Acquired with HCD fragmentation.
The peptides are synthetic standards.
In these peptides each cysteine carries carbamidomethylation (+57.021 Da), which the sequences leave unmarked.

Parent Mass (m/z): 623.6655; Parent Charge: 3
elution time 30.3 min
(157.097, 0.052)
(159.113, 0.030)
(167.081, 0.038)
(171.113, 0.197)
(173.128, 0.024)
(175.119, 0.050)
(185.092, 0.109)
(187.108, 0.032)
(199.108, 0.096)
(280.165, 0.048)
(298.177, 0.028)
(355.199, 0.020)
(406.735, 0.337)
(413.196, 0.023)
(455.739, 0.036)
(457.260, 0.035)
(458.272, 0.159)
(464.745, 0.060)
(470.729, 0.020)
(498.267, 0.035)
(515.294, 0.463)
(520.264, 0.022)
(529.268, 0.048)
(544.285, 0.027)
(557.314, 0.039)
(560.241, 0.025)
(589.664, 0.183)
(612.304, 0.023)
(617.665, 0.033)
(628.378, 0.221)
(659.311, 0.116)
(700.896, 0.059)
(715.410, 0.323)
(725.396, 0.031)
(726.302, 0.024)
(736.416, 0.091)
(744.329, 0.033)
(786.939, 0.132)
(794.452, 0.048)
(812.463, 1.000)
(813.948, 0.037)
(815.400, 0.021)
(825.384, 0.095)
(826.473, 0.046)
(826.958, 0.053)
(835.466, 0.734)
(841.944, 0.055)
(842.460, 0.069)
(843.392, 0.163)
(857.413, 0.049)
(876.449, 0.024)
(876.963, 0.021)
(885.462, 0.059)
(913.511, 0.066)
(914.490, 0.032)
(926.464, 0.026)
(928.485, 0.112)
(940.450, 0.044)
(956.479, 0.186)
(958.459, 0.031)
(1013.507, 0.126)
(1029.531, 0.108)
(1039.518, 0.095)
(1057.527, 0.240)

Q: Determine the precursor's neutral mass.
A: 1867.975 Da; that is (m/z − 1.00728) times 3.

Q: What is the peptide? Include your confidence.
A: VSNSRDPSLTPSIGPVSR
Posterior probability: 0.99

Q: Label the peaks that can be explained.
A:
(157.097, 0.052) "internal PS-CO"
(159.113, 0.030) "a2"
(167.081, 0.038) "internal PS-H2O"
(171.113, 0.197) "internal IG"
(173.128, 0.024) "unknown"
(175.119, 0.050) "y1"
(185.092, 0.109) "internal PS"
(187.108, 0.032) "b2"
(199.108, 0.096) "internal TP"
(280.165, 0.048) "internal PSL-H2O"
(298.177, 0.028) "internal PSL"
(355.199, 0.020) "internal PSIG"
(406.735, 0.337) "y8 2+"
(413.196, 0.023) "b8-H2O 2+"
(455.739, 0.036) "unknown"
(457.260, 0.035) "y9 2+"
(458.272, 0.159) "y4"
(464.745, 0.060) "unknown"
(470.729, 0.020) "unknown"
(498.267, 0.035) "y5-NH3"
(515.294, 0.463) "y5"
(520.264, 0.022) "b10-H2O 2+"
(529.268, 0.048) "b10 2+"
(544.285, 0.027) "b5"
(557.314, 0.039) "y11 2+"
(560.241, 0.025) "unknown"
(589.664, 0.183) "unknown"
(612.304, 0.023) "b12-H2O 2+"
(617.665, 0.033) "p-H2O 3+"
(628.378, 0.221) "y6"
(659.311, 0.116) "b6"
(700.896, 0.059) "unknown"
(715.410, 0.323) "y7"
(725.396, 0.031) "unknown"
(726.302, 0.024) "unknown"
(736.416, 0.091) "unknown"
(744.329, 0.033) "unknown"
(786.939, 0.132) "unknown"
(794.452, 0.048) "y8-H2O"
(812.463, 1.000) "y8"
(813.948, 0.037) "unknown"
(815.400, 0.021) "a8"
(825.384, 0.095) "b8-H2O"
(826.473, 0.046) "unknown"
(826.958, 0.053) "unknown"
(835.466, 0.734) "unknown"
(841.944, 0.055) "y16 2+"
(842.460, 0.069) "unknown"
(843.392, 0.163) "b8"
(857.413, 0.049) "unknown"
(876.449, 0.024) "y17-H2O 2+"
(876.963, 0.021) "unknown"
(885.462, 0.059) "y17 2+"
(913.511, 0.066) "y9"
(914.490, 0.032) "unknown"
(926.464, 0.026) "unknown"
(928.485, 0.112) "a9"
(940.450, 0.044) "unknown"
(956.479, 0.186) "b9"
(958.459, 0.031) "unknown"
(1013.507, 0.126) "unknown"
(1029.531, 0.108) "a10"
(1039.518, 0.095) "b10-H2O"
(1057.527, 0.240) "b10"

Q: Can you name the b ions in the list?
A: b2, b5, b6, b8, b9 and b10.

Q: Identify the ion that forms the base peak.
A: m/z 812.463 is identified as y8, representing the last 8 residues (PSIGPVSR), charge 1+.